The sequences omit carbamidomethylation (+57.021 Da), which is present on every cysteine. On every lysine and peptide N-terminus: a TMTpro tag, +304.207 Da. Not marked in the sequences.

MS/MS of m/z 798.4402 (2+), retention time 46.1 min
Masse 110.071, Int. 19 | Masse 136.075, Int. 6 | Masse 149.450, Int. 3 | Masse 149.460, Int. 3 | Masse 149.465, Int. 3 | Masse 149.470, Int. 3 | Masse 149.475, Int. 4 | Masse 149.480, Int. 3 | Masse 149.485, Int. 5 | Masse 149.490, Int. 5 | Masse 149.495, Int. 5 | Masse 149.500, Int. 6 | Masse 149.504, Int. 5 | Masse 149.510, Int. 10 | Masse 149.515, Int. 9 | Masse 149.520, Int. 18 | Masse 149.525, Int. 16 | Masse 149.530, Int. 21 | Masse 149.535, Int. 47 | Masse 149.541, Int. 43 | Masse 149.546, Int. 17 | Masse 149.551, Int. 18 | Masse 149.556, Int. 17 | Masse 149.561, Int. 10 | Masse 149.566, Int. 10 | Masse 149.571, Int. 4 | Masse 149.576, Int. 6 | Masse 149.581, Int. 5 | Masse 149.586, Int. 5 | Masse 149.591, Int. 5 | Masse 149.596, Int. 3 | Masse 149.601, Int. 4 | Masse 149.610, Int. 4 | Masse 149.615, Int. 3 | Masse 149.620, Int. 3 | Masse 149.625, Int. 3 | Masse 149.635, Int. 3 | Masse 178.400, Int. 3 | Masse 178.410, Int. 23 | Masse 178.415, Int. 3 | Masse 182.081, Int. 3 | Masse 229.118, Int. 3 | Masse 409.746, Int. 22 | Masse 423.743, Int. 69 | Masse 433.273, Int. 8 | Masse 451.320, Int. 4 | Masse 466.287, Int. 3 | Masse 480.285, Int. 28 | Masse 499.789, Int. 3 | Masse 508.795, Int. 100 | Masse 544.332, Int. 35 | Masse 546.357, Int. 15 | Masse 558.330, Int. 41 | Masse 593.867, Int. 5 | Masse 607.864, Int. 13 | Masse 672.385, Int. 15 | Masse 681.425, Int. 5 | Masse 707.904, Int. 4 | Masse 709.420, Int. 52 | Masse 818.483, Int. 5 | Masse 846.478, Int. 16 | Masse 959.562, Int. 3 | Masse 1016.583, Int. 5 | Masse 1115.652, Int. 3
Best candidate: QLYHLGVVEAY (very high, 99%)
Elemental formula: C69[13C]7H115N15[15N]2O20
Theoretical neutral mass: 1594.8680 Da
Cleavages seen: 10 of 10
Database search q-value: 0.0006
Protein match: ATP-dependent RNA helicase A (DHX9, Q08211)
Residues: 249-259
Taxon: Homo sapiens
Observed mass: 1594.866 Da
Order taken from the database: none
Explained peaks:
- 110.071: Imm-H
- 136.075: Imm-Y
- 182.081: y1
- 433.273: b1
- 480.285: b5²⁺
- 499.789: b6-H2O²⁺
- 508.795: b6²⁺
- 546.357: b2
- 558.330: b7²⁺
- 607.864: b8²⁺
- 672.385: b9²⁺
- 681.425: a3
- 707.904: b10²⁺
- 709.420: b3
- 818.483: a4
- 846.478: b4
- 959.562: b5
- 1016.583: b6
- 1115.652: b7

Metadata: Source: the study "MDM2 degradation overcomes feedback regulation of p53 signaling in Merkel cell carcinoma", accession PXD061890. Origin (species): Homo sapiens. The study tests whether degrading MDM2 (KTX-049, KT-253) activates p53 more potently than inhibiting it (DS-3032) in Merkel cell carcinoma. In this dataset, virus-positive MCC cell lines MKL-1 and WaGa were treated in triplicate with DMSO, KTX-049 or DS-3032 for 1 or 24 h. Their proteomes were profiled by TMT multiplexing, with each run being one fraction of a cell-line plex. Digest: trypsin. The instrument in this experiment was Orbitrap Fusion Lumos; ions were fragmented by HCD.